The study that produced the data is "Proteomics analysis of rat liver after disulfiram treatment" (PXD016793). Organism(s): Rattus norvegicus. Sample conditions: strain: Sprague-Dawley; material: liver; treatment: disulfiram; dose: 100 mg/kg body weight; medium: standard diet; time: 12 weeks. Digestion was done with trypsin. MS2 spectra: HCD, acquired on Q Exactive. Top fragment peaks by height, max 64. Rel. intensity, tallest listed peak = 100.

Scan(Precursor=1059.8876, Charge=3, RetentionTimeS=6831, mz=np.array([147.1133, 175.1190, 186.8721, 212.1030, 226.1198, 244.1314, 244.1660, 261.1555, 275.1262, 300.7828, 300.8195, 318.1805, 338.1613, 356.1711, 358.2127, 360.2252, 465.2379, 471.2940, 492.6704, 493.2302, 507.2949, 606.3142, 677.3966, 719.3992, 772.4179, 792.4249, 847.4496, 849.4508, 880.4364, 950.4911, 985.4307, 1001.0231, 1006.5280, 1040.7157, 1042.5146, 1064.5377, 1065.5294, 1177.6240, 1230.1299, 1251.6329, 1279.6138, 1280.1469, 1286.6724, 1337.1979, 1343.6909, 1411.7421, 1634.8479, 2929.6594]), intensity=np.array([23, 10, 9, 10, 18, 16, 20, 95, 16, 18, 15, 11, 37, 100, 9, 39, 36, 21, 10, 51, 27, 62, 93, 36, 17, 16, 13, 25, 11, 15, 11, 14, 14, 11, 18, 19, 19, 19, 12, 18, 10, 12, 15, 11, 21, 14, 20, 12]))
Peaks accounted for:
mz,ion
147.1133,y1
244.1314,y2-NH3
261.1555,y2
275.1262,internal HH
318.1805,internal GLF
338.1613,b3-H2O
356.1711,b3
360.2252,y3
465.2379,a4
493.2302,b4
507.2949,y4
606.3142,b5
677.3966,y6
719.3992,b6
772.4179,b13^2+
792.4249,y7
847.4496,b7
849.4508,y8
880.4364,b15^2+
950.4911,y9
1001.0231,b17^2+
1064.5377,y10
1177.6240,y11
1230.1299,y22^2+
1286.6724,y23^2+
1411.7421,y25^2+
1634.8479,y15
First choice: AFHHLLQTLNRPDSELQLNTGN[Deamidated]GLFVNK 99%
Modified residues: deamidation on N22; Formula: C141H221N41O43; Mass error: +1.3 ppm; Matched intensity: 74%; Bonds covered: 17 of 27; Precursor neutral mass: 3176.641 Da; Residues the ladder does not order: A1-H3, T8-D13, S14-E15, L16-Q17, G23-L24